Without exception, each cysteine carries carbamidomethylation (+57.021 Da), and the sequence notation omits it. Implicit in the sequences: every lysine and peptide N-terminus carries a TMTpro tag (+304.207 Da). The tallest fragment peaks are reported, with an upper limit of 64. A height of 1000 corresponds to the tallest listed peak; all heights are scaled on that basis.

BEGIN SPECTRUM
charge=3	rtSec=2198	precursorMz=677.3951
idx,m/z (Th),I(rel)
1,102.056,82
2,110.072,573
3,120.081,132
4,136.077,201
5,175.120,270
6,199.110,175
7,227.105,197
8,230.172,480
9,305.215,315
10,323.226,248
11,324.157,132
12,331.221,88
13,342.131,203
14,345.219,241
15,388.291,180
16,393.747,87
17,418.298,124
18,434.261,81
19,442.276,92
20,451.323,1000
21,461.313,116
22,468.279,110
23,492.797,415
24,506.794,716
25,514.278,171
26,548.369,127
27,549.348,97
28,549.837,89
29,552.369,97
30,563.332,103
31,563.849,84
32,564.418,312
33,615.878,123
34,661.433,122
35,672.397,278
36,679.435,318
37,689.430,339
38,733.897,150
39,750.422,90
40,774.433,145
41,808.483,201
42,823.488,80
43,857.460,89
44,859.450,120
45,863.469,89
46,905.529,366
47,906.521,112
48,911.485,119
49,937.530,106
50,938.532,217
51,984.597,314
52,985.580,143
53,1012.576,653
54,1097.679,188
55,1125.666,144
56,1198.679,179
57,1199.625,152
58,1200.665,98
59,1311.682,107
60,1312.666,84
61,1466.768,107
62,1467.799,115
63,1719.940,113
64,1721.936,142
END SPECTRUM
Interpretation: RVEPPELPEDLK, probability 90%
Modifications: only the fixed ones | Monoisotopic mass: 2029.1705 Da | Cleavages seen: 10 of 11 | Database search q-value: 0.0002 | Protein: Protein THEM6 (Them6, Q80ZW2) | Protein positions: 171-182 | Species: Mus musculus | Observed mass: 2029.163 Da
Interpreted peaks:
* 102.06 = imm. E
* 305.22 = intact tag
* 324.16 = internal EPP
* 331.22 = y3-H2O++
* 342.13 = internal PED
* 345.22 = b3++
* 393.75 = b4++
* 442.28 = b5++
* 451.32 = y1
* 461.31 = b1
* 506.79 = b6++
* 563.33 = b7++
* 661.43 = a3
* 672.40 = b3-NH3
* 679.44 = y3
* 689.43 = b3
* 733.90 = b10++
* 808.48 = y4
* 905.53 = y5
* 1012.58 = b6
* 1125.67 = b7
* 1466.77 = b10

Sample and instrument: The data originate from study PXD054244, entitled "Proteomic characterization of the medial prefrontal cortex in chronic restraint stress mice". Sampled organism(s): Mus musculus. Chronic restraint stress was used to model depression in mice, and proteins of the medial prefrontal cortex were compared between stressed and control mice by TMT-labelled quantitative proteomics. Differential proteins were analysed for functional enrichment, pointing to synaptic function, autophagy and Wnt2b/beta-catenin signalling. Sample conditions: material: medial prefrontal cortex. The proteins were cleaved with trypsin. Mass spectrometer: Orbitrap Fusion Lumos.